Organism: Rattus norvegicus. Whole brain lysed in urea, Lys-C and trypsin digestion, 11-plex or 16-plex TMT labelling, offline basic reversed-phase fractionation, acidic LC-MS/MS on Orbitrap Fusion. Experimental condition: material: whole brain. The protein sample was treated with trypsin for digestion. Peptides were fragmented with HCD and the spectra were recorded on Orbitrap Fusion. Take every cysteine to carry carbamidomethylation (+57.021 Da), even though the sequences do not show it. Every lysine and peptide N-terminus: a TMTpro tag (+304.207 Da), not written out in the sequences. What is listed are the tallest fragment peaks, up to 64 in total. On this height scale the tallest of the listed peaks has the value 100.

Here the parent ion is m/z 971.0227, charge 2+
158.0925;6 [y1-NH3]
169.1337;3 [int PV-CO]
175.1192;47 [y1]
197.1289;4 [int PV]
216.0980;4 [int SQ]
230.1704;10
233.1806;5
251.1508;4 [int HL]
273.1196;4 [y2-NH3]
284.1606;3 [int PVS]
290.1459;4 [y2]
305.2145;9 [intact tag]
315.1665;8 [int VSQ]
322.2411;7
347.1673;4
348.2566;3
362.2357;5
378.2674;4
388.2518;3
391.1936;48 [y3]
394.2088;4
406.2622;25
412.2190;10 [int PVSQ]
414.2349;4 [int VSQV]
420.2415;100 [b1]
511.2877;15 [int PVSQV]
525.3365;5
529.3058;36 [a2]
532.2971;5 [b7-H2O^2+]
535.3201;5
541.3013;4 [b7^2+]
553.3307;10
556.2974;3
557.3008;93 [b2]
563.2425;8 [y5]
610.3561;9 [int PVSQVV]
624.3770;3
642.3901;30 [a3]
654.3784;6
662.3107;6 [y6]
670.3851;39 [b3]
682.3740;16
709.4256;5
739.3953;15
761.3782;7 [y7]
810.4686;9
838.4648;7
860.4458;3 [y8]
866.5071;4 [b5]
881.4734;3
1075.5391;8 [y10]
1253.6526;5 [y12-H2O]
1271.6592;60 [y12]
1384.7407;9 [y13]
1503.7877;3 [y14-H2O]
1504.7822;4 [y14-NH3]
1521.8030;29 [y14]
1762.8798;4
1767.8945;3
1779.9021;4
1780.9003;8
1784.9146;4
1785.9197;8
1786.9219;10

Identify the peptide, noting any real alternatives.
DHLPVSQVVVGDTDR (0.99)

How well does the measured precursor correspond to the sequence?
Calculated m/z 971.0217 implies an error of +1.1 ppm.

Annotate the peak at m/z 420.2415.
m/z 420.2415 is due to b1, that is, the first residue (D), charge 1+.